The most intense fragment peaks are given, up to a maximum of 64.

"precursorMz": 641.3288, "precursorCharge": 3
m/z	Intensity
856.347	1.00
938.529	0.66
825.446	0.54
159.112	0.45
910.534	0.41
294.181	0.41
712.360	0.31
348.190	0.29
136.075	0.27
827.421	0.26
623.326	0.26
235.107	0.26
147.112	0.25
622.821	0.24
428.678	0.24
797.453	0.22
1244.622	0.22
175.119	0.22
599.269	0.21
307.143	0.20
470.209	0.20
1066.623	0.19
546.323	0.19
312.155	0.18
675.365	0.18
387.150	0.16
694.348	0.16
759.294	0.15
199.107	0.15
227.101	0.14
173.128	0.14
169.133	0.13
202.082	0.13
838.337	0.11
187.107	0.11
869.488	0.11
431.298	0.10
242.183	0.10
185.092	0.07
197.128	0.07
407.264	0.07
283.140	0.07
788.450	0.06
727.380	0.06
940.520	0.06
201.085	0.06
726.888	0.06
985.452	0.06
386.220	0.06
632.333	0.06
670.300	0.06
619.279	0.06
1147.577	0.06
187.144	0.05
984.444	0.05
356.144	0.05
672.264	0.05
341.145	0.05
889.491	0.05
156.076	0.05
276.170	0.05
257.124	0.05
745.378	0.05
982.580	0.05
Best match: RPEELSLLKPSSDYC[Carbamidomethyl]K
Reliability: 99%
Modified residues: carbamidomethylation on C15
Chemical formula: C83H136N22O28S
Bonds covered: 9 of 15
Organism: Mus musculus
Observed mass: 1920.965 Da
Labelled peaks: 136.075 immonium Y, 147.112 y1, 185.092 internal-PS, 199.107 internal-PE-CO, 227.101 internal-PE, 242.183 internal-LK, 307.143 y2, 356.144 internal-PEE, 387.150 internal-PSSD, 428.678 y7++, 470.209 y3, 672.264 y5, 694.348 b6-H2O, 712.360 b6, 726.888 b13++, 759.294 y6, 797.453 a7, 825.446 b7, 838.337 y7-H2O, 856.347 y7, 910.534 a8, 938.529 b8, 984.444 y8, 985.452 y8 isotope, 1066.623 b9

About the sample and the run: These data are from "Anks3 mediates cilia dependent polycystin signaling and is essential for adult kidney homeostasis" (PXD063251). The specimen is from Mus musculus. Sample conditions: strain: Pkd1 flox/flox; Pax8rtTA; TetOCre; material: primary kidney cell culture; extract: anti-Anks3 immunoprecipitate, 75 kDa gel band. The proteins were cleaved with trypsin. Acquisition instrument: Q Exactive Plus.